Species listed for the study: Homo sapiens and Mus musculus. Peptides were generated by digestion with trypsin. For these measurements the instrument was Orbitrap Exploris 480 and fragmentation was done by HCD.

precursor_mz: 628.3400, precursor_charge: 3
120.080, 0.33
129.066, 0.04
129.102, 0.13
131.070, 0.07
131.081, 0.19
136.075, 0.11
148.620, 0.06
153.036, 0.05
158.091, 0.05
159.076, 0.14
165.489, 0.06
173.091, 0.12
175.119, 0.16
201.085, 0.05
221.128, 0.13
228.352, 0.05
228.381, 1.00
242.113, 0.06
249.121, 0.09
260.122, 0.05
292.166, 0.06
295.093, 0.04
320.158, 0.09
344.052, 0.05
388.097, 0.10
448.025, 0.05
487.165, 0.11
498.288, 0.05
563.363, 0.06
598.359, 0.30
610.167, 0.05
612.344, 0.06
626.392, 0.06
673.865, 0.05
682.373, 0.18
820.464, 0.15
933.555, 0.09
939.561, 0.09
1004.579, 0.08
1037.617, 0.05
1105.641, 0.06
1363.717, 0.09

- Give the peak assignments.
  y1 175.12, y4 563.36, y6 820.46, y7 933.56, y8 1004.58, y9 1105.64, y12 1363.72, y12^2 682.37, b2 159.08, b3 260.12, y1-NH3 158.09, y12-NH3^2 673.87, b3-H2O 242.11, a2 131.08, internal ATF 320.16, imm(F) 120.08

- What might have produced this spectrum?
  SATFIGNSTAIQELFKR
How sure: 99%

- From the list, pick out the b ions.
  b2 and b3.